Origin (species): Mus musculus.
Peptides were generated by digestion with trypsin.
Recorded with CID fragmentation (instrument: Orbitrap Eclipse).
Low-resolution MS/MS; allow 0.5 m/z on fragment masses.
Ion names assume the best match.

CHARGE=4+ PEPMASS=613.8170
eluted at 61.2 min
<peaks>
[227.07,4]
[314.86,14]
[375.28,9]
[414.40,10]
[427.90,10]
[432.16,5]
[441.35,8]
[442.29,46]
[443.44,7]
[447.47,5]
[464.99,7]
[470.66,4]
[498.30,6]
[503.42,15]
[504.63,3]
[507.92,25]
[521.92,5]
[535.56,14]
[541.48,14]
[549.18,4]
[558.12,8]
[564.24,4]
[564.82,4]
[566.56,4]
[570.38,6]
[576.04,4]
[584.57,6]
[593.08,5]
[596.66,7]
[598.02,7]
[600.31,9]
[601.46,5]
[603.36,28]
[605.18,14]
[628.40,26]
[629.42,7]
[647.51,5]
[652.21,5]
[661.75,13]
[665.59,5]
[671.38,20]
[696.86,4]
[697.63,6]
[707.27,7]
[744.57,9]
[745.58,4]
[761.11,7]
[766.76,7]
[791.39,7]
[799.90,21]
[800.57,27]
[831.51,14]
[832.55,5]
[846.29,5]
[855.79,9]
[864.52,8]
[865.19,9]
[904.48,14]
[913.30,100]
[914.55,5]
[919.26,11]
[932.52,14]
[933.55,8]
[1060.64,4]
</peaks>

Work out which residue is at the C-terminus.
R, arginine.

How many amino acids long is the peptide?
18 residues long.

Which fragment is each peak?
y3 at 375.28, y4 at 503.42, y6 at 744.57, y7 at 831.51, y8 at 932.52, y9 at 1060.64, y10++ at 566.56, y14++ at 799.90, y15++ at 864.52, y16++ at 913.30, y17+++ at 671.38, b1 at 442.29, b2 at 628.40, b2++ at 314.86, b4++ at 427.90, b9++ at 696.86, b10++ at 761.11, b10+++ at 507.92, b11+++ at 541.48, b13++ at 919.26, a1 at 414.40, a2 at 600.31, b1 iso1 at 443.44, b2 iso1 at 629.42, y6 iso1 at 745.58, y7 iso1 at 832.55, y8 iso1 at 933.55

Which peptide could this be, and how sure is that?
{"[+304.2071]-HWPEWGSHAQTSQIQSIR": "99%"}